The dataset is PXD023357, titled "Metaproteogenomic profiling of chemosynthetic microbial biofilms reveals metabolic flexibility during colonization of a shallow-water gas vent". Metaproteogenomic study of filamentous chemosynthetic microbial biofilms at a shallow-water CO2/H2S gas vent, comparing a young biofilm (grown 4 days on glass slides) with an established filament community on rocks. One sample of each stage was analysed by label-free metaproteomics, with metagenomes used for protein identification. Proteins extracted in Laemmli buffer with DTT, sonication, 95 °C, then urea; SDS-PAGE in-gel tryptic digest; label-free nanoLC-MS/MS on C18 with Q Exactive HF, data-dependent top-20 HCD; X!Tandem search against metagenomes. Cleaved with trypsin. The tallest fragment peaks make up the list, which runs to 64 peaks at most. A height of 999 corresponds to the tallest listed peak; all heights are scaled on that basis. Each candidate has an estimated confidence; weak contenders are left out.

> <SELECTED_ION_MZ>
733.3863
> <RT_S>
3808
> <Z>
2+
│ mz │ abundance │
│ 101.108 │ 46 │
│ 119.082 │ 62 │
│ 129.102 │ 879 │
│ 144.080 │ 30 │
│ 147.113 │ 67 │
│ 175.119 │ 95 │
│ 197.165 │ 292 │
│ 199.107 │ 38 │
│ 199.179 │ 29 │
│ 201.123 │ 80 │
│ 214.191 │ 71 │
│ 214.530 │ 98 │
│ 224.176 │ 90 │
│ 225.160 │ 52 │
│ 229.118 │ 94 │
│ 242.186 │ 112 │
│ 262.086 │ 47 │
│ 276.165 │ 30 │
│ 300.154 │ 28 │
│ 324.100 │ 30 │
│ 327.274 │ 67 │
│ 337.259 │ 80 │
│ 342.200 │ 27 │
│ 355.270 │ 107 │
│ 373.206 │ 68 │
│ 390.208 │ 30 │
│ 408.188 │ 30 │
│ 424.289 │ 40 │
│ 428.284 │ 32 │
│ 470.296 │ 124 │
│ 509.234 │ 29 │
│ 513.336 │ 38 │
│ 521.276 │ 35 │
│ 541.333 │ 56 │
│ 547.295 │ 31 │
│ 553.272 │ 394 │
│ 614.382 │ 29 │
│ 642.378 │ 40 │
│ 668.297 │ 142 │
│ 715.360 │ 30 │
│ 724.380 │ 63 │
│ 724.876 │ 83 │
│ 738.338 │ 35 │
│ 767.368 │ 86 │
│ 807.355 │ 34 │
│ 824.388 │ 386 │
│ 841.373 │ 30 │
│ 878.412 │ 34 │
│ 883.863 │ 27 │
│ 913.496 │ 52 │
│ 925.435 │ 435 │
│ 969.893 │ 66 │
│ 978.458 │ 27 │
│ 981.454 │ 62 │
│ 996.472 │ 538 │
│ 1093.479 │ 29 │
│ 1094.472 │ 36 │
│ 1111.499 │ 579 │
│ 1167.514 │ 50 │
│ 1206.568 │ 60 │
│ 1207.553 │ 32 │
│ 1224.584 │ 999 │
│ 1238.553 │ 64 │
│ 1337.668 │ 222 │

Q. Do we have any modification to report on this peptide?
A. No reportable modification.

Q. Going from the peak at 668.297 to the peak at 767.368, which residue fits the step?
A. Observed 99.071, residue mass 99.068, matched to valine (V).

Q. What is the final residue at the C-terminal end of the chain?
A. Arginine, symbol R.

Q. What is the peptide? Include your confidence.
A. KILDATGVDYNTR 99%

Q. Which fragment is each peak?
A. 175.119 (y1), 276.165 (y2), 390.208 (y3), 553.272 (y4), 668.297 (y5), 767.368 (y6), 824.388 (y7), 925.435 (y8), 996.472 (y9), 1111.499 (y10), 1224.584 (y11), 1337.668 (y12), 242.186 (b2), 355.270 (b3), 470.296 (b4), 541.333 (b5), 642.378 (b6), 913.496 (b9), 807.355 (y7-17), 978.458 (y9-18), 1093.479 (y10-18), 1094.472 (y10-17), 1206.568 (y11-18), 1207.553 (y11-17), 224.176 (b2-18), 225.160 (b2-17), 337.259 (b3-18), 101.108 (a1), 214.191 (a2), 327.274 (a3), 513.336 (a5), 614.382 (a6), 724.380 (precursor-18^2+), 724.876 (precursor-17^2+), 201.123 (int LD-28), 229.118 (int LD), 300.154 (int LDA), 342.200 (int ILD)

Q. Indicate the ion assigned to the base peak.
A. m/z 1224.584 is identified as y11, representing the last 11 residues (LDATGVDYNTR), charge 1+.

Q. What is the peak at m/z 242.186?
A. The m/z 242.186 peak is b2, meaning the first 2 residues (KI), charge 1+.

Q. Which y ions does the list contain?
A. y1, y2, y3, y4, y5, y6, y7, y8, y9, y10, y11 and y12.